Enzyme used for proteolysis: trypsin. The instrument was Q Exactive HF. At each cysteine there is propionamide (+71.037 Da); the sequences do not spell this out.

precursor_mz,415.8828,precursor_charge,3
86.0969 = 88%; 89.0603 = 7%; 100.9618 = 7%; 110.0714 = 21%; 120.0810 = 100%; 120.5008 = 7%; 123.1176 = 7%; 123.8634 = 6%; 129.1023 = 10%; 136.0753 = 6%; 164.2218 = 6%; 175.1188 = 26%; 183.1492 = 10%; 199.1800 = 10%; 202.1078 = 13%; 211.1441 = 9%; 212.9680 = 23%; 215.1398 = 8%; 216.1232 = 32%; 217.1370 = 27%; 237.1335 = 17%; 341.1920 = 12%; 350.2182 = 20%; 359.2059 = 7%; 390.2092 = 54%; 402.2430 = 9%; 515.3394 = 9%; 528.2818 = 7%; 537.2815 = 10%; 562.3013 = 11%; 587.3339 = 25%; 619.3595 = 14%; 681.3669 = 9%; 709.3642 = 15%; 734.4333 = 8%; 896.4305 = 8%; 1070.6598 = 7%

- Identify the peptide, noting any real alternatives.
  LVHPDFFSQR (secure)

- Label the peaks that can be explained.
  m/z 86.0969: Imm-L/I
m/z 110.0714: Imm-H
m/z 120.0810: Imm-F
m/z 175.1188: y1
m/z 237.1335: int. VH
m/z 350.2182: b3
m/z 390.2092: y3
m/z 537.2815: y4
m/z 562.3013: b5
m/z 681.3669: a6
m/z 709.3642: b6
m/z 896.4305: y7

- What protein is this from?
  Iron-sulfur cluster co-chaperone protein HscB (HSCB, A6QLM8), residues 100 to 109.

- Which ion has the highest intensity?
  The signal at m/z 120.0810 corresponds to Imm-F, namely the immonium ion of phenylalanine.